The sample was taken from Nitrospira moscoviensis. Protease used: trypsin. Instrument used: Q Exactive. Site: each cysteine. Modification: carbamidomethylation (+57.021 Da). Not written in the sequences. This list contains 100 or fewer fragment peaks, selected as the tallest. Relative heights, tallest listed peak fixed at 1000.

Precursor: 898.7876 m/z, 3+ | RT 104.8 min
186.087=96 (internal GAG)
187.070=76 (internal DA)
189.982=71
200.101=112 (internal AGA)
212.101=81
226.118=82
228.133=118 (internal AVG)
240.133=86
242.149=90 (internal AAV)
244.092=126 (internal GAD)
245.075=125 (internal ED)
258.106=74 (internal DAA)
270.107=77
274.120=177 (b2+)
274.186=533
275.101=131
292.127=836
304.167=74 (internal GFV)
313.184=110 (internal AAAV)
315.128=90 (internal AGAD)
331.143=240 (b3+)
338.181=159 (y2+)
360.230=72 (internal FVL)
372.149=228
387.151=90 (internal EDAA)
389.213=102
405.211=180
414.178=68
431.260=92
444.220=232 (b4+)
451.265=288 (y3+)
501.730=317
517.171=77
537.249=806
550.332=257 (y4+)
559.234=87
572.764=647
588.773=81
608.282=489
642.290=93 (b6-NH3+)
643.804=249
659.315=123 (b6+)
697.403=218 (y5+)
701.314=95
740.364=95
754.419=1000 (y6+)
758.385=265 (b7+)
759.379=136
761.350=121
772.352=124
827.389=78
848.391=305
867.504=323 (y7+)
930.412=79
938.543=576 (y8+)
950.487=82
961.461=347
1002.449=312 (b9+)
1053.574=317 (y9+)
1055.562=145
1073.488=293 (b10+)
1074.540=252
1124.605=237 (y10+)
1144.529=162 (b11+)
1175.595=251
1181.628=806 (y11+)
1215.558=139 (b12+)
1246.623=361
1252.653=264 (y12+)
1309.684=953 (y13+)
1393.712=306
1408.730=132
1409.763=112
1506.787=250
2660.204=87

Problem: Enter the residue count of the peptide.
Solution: 27 residues long.

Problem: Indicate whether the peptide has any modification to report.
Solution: No modification to report.

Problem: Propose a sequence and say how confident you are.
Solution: ICGITNVEDAAAAVGAGADALGFVLYR
ID confidence: 99%

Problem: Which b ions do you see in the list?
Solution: b2, b3, b4, b6, b7, b9, b10, b11 and b12.

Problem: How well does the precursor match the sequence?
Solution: Calculated m/z: 898.7900; error: -2.7 ppm.

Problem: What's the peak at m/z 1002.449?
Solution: The ion at m/z 1002.449 is b9+, corresponding to the first 9 residues (ICGITNVED), charge 1+.